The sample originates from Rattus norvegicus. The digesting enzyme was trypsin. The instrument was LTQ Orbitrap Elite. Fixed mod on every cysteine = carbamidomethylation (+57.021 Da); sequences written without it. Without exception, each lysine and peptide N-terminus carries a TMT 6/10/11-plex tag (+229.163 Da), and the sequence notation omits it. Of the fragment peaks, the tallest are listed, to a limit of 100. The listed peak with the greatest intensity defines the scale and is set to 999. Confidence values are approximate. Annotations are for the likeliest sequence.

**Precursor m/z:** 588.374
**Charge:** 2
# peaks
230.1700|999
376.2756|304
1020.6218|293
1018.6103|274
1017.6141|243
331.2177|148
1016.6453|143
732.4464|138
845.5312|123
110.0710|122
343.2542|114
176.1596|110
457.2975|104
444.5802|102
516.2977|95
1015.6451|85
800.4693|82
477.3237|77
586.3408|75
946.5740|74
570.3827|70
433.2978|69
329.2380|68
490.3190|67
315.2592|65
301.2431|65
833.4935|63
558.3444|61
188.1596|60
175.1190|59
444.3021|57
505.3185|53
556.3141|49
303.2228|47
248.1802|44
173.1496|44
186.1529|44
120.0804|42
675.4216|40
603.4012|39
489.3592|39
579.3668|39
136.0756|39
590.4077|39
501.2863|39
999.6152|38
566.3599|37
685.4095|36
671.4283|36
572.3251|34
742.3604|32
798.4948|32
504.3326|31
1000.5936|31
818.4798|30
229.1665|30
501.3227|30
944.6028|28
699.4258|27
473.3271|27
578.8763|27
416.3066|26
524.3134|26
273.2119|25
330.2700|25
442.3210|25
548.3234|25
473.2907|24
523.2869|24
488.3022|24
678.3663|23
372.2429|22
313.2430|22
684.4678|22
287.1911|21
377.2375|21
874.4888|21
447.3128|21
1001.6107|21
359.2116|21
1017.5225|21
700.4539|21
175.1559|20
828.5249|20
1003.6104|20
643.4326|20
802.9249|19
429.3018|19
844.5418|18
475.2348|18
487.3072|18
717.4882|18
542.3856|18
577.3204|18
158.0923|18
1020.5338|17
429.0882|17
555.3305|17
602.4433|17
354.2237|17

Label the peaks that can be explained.
376.2756 is y1 +K, 505.3185 is y2 +E, 675.4216 is y4 +GL, 732.4464 is y5 +G, 845.5312 is y6 +L, 331.2177 is b1 +T, 444.3021 is b2 +L, 501.3227 is b3 +G, 558.3444 is b4 +G, 671.4283 is b5 +L, 800.4693 is b6 +E, 487.3072 is y2-H2O, 303.2228 is a1, 416.3066 is a2, 473.3271 is a3, 643.4326 is a5, 579.3668 is precursor-H2O^2+, 230.1700 is tag ion

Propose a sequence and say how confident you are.
TLGGLEK, 98%

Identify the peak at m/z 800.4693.
The peak at m/z 800.4693 is assigned to b6, which represents the first 6 residues (TLGGLE), charge 1+.